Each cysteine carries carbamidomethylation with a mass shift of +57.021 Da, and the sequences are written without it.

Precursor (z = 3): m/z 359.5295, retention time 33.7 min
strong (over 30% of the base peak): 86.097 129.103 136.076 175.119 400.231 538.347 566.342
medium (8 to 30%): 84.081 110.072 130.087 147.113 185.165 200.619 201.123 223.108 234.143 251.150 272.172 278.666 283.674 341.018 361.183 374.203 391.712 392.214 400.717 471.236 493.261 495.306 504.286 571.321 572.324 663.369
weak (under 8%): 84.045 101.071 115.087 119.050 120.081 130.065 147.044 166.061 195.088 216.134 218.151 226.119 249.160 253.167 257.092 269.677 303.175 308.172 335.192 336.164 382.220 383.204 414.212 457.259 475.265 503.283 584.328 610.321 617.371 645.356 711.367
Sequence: YIHGLTGTSK
Confidence in the match: 99%
Modifications: none | Chemical formula: C48H77N13O15 | Theoretical neutral mass: 1075.5662 Da | Error: +0.4 ppm | Backbone bonds with an ion: 9 of 9 | Observed mass: 1075.567 Da
Annotated peaks: y1 +K at 147.113, y2 +S at 234.143, y3 +T at 335.192, y4 +G at 392.214, y5 +T at 493.261, y7 +GL at 663.369, y8(2+) +H at 400.717, y9(2+) +I at 457.259, b3 +YIH at 414.212, b4 +G at 471.236, y1-H2O at 129.103, y1-NH3 at 130.087, y2-H2O at 216.134, y4-H2O at 374.203, y7-H2O at 645.356, y8-H2O(2+) at 391.712, a2 at 249.160, internal-IHG at 308.172, immonium K-NH3 at 84.081, immonium L/I at 86.097, immonium H at 110.072, immonium Y at 136.076

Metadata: Sample: Segatella baroniae B14. Sample details: strain: B14; material: cells; medium: M2-B. The sample was digested using trypsin. MS/MS on Q Exactive HF, fragmentation by HCD.